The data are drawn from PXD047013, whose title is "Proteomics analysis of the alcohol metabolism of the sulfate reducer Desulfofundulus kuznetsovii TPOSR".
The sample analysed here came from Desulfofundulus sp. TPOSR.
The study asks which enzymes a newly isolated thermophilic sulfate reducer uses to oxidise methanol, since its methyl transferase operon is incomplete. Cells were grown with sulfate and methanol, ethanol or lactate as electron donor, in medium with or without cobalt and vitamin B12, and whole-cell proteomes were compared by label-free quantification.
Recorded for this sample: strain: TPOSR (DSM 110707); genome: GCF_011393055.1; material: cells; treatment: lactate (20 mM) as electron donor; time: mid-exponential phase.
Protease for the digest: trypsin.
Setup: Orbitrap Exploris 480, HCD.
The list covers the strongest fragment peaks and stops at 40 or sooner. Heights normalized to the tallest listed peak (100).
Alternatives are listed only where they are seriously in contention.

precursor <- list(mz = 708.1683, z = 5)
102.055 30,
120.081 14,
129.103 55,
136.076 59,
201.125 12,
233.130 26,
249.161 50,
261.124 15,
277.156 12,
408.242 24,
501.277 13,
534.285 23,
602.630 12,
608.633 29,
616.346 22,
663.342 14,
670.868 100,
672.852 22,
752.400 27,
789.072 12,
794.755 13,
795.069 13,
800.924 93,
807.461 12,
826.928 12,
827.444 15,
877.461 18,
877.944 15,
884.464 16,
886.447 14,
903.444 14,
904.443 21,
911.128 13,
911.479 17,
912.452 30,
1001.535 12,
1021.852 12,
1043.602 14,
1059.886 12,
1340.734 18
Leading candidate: EVDKFN[Deamidated]GLKYELSQNGLPYPAEHVLAYLEAK [0.75]
Assigned peaks:
a1 102.055
imm. F 120.081
y1-H2O 129.103
imm. Y 136.076
a2 201.125
internal PY-CO 233.130
internal YL-CO 249.161
internal PY 261.124
internal YL 277.156
y14(3+) 534.285
b16(3+) 608.633
y12(2+) 670.868
y13(2+) 752.400
b21(3+) 789.072
y14(2+) 800.924
y7 807.461
b14(2+) 826.928
y16-NH3(2+) 877.461
b8-H2O 886.447
b16-H2O(2+) 903.444
b8 904.443
b16(2+) 912.452
y9 1043.602
y12 1340.734